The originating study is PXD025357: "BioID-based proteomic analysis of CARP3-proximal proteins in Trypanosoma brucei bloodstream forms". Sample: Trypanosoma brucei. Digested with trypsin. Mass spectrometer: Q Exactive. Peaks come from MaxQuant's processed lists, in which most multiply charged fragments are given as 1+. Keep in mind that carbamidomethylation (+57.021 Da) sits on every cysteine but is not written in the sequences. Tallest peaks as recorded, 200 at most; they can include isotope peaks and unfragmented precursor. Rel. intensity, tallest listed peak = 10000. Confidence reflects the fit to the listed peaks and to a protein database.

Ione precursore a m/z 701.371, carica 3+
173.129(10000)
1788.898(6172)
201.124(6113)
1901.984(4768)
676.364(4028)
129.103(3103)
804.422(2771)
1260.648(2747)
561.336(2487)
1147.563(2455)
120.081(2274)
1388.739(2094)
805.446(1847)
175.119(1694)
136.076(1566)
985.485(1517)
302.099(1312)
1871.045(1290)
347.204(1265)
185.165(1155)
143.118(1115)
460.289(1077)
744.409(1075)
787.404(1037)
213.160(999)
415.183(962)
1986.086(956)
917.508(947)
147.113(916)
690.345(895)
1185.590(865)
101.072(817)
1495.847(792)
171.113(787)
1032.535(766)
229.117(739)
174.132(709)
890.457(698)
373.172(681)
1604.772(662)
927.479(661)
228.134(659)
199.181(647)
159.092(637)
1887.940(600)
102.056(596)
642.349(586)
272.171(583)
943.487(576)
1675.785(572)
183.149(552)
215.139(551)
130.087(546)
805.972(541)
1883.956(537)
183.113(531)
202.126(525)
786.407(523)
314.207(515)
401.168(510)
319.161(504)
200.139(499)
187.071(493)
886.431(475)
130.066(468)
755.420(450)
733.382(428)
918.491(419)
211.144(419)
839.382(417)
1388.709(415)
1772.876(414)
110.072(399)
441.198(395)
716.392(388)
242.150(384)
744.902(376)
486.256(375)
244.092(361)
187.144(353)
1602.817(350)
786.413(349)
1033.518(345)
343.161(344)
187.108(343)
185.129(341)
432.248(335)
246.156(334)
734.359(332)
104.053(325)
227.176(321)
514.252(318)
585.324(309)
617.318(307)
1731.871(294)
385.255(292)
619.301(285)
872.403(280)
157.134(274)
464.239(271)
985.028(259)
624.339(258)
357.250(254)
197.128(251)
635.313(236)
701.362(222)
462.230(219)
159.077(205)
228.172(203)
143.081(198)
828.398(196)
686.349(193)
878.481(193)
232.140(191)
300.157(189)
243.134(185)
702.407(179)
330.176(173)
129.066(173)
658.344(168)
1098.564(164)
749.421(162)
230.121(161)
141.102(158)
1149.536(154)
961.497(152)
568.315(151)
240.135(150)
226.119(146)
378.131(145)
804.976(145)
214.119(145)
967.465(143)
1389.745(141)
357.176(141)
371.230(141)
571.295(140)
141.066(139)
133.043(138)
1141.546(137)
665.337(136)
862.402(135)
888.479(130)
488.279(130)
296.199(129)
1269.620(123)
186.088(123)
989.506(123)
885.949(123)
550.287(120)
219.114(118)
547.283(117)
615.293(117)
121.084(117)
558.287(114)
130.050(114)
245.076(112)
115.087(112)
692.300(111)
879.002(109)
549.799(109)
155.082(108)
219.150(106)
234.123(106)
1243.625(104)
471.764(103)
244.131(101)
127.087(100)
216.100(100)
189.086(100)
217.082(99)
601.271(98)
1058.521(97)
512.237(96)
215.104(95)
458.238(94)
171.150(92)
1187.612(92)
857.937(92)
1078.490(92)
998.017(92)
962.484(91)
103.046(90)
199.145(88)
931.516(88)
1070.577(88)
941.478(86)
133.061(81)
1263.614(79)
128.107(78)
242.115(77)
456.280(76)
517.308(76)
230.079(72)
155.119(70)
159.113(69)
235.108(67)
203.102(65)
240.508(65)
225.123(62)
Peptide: SLLGEDVKLDDIQDTITAR
Confidence: 0.99
Alternative assignments: none found
Molecular formula: C89H152N24O34 | Cleavages seen: 16 of 18 | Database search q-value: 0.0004 | Organism: Trypanosoma brucei
What each peak is: 101.072 immonium Q, 102.056 immonium E, 143.118 internal-LG-28, 159.077 internal-GE-28, 171.113 internal-LG, 173.129 a2, 174.132 a2 iso1, 175.119 y1, 183.113 b2-18, 187.071 internal-GE, 187.108 internal-DV-28, 187.144 internal-TI-28, 189.086 internal-DT-28, 197.128 internal-TI-18, 199.181 internal-LL-28, 201.124 b2, 202.126 b2 iso1, 215.104 internal-DV, 215.139 internal-TI, 216.100 internal-QD-28, 217.082 internal-DT, 227.176 internal-LL, 228.172 internal-VK, 229.117 internal-LD, 230.121 internal-LD iso1, 242.150 internal-IQ, 244.092 internal-QD, 245.076 internal-ED, 246.156 y2, 296.199 b3-18, 300.157 internal-LGE, 302.099 internal-GED, 314.207 b3, 330.176 y3-17, 347.204 y3, 357.176 internal-DIQ, 371.230 b4, 401.168 internal-GEDV, 415.183 internal-LGED, 456.280 internal-DVKL, 460.289 y4, 561.336 y5, 676.364 y6, 744.409 y13^2+, 786.413 y7-18, 804.422 y7, 857.937 y15-17^2+, 885.949 y16-18^2+, 917.508 y8, 1032.535 y9, 1070.577 b10, 1147.563 y10, 1243.625 y11-17, 1260.648 y11, 1388.739 y12, 1389.745 y12 iso1, 1731.871 y15, 1788.898 y16, 1901.984 y17